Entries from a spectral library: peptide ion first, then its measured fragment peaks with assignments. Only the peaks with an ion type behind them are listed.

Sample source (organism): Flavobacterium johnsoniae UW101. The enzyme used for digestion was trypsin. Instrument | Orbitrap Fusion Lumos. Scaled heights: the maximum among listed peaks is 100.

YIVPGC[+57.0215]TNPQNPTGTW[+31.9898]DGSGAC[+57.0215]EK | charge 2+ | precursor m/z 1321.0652
<peak mz="226.119" i="15.5"/> <internal PQ>
<peak mz="249.160" i="95.4"/> <a2>
<peak mz="258.145" i="9.7"/> <y2-H2O>
<peak mz="277.155" i="100.0"/> <b2>
<peak mz="315.112" i="46.2"/> <internal PGC[+57.0215]>
<peak mz="340.162" i="40.5"/> <internal NPQ>
<peak mz="416.160" i="22.0"/> <internal PGC[+57.0215]T>
<peak mz="436.186" i="36.0"/> <y3>
<peak mz="507.224" i="15.8"/> <y4>
<peak mz="530.203" i="85.7"/> <internal PGC[+57.0215]TN>
<peak mz="564.246" i="24.2"/> <y5>
<peak mz="651.278" i="13.8"/> <y6>
<peak mz="708.299" i="92.1"/> <y7>
<peak mz="823.326" i="62.9"/> <y8>
<peak mz="888.394" i="11.9"/> <b8-NH3>
<peak mz="905.426" i="10.7"/> <b8>
<peak mz="1041.391" i="18.4"/> <y9>
<peak mz="1124.460" i="19.0"/> <y21-H2O++>
<peak mz="1133.457" i="43.2"/> <y21++>
<peak mz="1142.444" i="9.5"/> <y10>
<peak mz="1199.466" i="26.8"/> <y11>
<peak mz="1379.556" i="29.5"/> <y13-H2O>
<peak mz="1397.564" i="80.2"/> <y13>
<peak mz="1493.589" i="9.8"/> <y14-H2O>
<peak mz="1494.572" i="9.9"/> <y14-NH3>
<peak mz="1511.611" i="22.4"/> <y14>
<peak mz="1736.712" i="40.9"/> <y16>
Conf.: 90%

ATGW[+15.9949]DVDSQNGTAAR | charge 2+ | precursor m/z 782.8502
<peak mz="145.096" i="9.0"/> <a2>
<peak mz="155.081" i="2.9"/> <b2-H2O>
<peak mz="159.076" i="2.1"/> <internal TG>
<peak mz="173.091" i="8.4"/> <b2>
<peak mz="175.118" i="8.5"/> <y1>
<peak mz="187.107" i="2.4"/> <internal DV-CO>
<peak mz="212.102" i="8.6"/> <b3-H2O>
<peak mz="215.102" i="2.0"/> <internal DV>
<peak mz="232.107" i="3.3"/> <internal GW[+15.9949]-CO>
<peak mz="246.156" i="6.7"/> <y2>
<peak mz="260.102" i="13.0"/> <internal GW[+15.9949]>
<peak mz="317.193" i="8.7"/> <y3>
<peak mz="318.108" i="4.2"/> <internal W[+15.9949]D>
<peak mz="361.150" i="5.5"/> <internal TGW[+15.9949]>
<peak mz="375.129" i="14.1"/> <internal GW[+15.9949]D>
<peak mz="414.176" i="2.3"/> <b4-H2O>
<peak mz="418.240" i="4.4"/> <y4>
<peak mz="432.186" i="3.6"/> <b4>
<peak mz="475.262" i="13.5"/> <y5>
<peak mz="476.177" i="5.0"/> <internal TGW[+15.9949]D>
<peak mz="529.204" i="5.3"/> <b5-H2O>
<peak mz="547.214" i="5.6"/> <b5>
<peak mz="572.276" i="2.0"/> <y6-NH3>
<peak mz="589.304" i="19.3"/> <y6>
<peak mz="628.271" i="2.7"/> <b6-H2O>
<peak mz="659.294" i="28.9"/> <y12-H2O++>
<peak mz="700.337" i="4.1"/> <y7-NH3>
<peak mz="717.363" i="13.6"/> <y7>
<peak mz="738.326" i="2.3"/> <y14-H2O++>
<peak mz="786.383" i="2.4"/> <y8-H2O>
<peak mz="787.371" i="4.4"/> <y8-NH3>
<peak mz="804.394" i="53.6"/> <y8>
<peak mz="901.410" i="5.3"/> <y9-H2O>
<peak mz="902.396" i="8.4"/> <y9-NH3>
<peak mz="919.421" i="100.0"/> <y9>
<peak mz="1001.467" i="2.7"/> <y10-NH3>
<peak mz="1018.488" i="44.7"/> <y10>
<peak mz="1115.503" i="2.4"/> <y11-H2O>
<peak mz="1116.498" i="4.8"/> <y11-NH3>
<peak mz="1133.515" i="47.5"/> <y11>
<peak mz="1317.580" i="2.1"/> <y12-H2O>
<peak mz="1318.573" i="3.5"/> <y12-NH3>
<peak mz="1335.590" i="3.9"/> <y12>
<peak mz="1374.602" i="2.9"/> <y13-H2O>
<peak mz="1392.612" i="10.2"/> <y13>
Conf.: 90%